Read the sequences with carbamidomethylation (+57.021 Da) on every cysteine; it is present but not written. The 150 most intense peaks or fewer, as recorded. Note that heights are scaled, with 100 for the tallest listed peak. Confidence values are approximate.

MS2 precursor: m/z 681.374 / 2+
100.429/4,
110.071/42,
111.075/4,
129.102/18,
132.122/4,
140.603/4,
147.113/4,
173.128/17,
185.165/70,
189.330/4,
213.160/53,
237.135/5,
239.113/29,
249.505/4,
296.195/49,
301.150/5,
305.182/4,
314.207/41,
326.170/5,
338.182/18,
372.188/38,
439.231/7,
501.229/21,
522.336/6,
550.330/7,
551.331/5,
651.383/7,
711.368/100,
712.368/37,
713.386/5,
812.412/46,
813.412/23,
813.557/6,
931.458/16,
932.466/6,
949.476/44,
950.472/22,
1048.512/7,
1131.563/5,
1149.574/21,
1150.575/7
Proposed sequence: LVTVHTPIEAN(-17.03)GK - moderate, 70%
Observed mass: 1360.733 Da
Fragment assignments:
147.113 y1 +K
301.150 y3 +N(-17.03)G
372.188 y4 +A
501.229 y5 +E
711.368 y7 +PI
812.412 y8 +T
949.476 y9 +H
1149.574 y11 +TV
213.160 b2 +LV
314.207 b3 +T
550.330 b5 +VH
651.383 b6 +T
129.102 y1-18
931.458 y9-18
296.195 b3-18
185.165 a2
522.336 a5
237.135 internal-VH
239.113 internal-HT
338.182 internal-TVH
439.231 internal-TVHT
110.071 immonium H
111.075 immonium H 13C
551.331 b5 13C
712.368 y7 13C
813.412 y8 13C
932.466 y9-18 13C
950.472 y9 13C
1150.575 y11 13C

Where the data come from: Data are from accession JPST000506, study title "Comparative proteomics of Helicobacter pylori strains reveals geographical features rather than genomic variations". The proteins were cleaved with trypsin.